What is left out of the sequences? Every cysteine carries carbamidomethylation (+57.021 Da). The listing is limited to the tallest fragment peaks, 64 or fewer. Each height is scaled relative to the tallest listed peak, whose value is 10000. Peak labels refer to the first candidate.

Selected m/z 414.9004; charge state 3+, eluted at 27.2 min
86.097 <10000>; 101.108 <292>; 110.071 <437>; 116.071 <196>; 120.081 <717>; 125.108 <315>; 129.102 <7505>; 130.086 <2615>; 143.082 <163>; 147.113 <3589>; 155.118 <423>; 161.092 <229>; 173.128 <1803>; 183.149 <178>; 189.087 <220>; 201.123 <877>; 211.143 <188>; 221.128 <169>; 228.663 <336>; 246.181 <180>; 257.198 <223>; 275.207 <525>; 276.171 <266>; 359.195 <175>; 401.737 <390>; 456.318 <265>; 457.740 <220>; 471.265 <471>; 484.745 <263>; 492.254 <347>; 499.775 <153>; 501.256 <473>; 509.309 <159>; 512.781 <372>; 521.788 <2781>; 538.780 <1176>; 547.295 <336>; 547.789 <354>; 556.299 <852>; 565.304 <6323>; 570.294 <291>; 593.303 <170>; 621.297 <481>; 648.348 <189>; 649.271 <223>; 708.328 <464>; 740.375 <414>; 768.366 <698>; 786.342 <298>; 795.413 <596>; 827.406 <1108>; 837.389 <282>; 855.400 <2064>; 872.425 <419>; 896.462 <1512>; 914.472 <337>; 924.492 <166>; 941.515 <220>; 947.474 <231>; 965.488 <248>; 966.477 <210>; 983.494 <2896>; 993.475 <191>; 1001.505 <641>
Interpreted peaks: 147.113 [y1] | 275.207 [y2] | 509.309 [y4] | 941.515 [y7] | 471.265 [y7^2] | 521.788 [y8^2] | 565.304 [y9^2] | 201.123 [b2] | 484.745 [b8^2] | 129.102 [y1-H2O] | 130.086 [y1-NH3] | 257.198 [y2-H2O] | 924.492 [y7-NH3] | 512.781 [y8-H2O^2] | 556.299 [y9-H2O^2] | 173.128 [a2] | 161.092 [int(ST-CO)] | 189.087 [int(ST)] | 276.171 [int(FK)] | 492.254 [int(STFR)] | 86.097 [imm. L/I] | 101.108 [imm. K] | 120.081 [imm. F]
What it could be: {"LSTFRESFKK": "secure"}
Theoretical neutral mass: 1241.6768 Da
Precursor mass error: +2.0 ppm
Explained intensity: 67%
Protein: Nuclear autoantigen Sp-100 (SP100, P23497)
Protein positions: 388-397
Species: Homo sapiens
Order not shown by the fragments: F4-E6, S7-F8

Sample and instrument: The sample derives from Homo sapiens. Conditions of this sample: strain: U2OS; treatment: hydroxyurea; time: 24 h; extract: His10-SUMO-2 conjugate purification (denaturing). Proteolytic enzyme: trypsin. The spectra were recorded with HCD fragmentation.